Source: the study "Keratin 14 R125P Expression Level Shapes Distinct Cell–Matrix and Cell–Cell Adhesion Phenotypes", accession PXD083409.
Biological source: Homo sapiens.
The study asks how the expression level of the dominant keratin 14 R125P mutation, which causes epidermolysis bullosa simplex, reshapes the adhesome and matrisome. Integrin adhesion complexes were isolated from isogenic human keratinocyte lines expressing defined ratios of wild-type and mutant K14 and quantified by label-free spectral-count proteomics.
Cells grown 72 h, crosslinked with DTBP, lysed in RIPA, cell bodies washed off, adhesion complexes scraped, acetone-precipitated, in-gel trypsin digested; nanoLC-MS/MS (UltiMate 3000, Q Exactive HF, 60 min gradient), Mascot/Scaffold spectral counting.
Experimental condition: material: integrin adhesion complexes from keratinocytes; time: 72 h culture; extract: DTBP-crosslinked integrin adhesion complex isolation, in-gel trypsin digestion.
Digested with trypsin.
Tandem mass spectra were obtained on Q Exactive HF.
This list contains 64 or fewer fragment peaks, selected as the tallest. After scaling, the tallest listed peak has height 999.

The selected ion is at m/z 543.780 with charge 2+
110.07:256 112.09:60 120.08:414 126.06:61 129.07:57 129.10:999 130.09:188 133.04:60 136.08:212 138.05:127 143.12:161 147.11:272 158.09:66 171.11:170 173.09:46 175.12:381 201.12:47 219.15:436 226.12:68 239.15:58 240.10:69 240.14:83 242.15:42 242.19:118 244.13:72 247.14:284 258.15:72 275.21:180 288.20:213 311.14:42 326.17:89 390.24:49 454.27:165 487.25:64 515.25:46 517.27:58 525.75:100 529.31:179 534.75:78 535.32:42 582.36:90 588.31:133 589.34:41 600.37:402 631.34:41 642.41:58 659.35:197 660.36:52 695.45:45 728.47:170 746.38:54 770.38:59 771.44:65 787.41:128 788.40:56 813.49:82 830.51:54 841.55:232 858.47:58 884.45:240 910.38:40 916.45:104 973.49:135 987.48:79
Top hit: VAEQAANDLR
Match confidence: 0.99
Lower-ranked matches: n/a
Formula: C44H75N15O17; Calculated monoisotopic mass: 1085.5465 Da; Cleavages seen: 8 of 9; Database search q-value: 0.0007; Protein's organism: Homo sapiens; Neutral mass: 1085.545 Da
Peak labels: 112.09 immonium R-NH3; 143.12 a2; 158.09 y1-NH3; 171.11 b2; 175.12 y1; 288.20 y2; 517.27 y4; 588.31 y5; 659.35 y6; 770.38 y7-NH3; 787.41 y7; 916.45 y8; 987.48 y9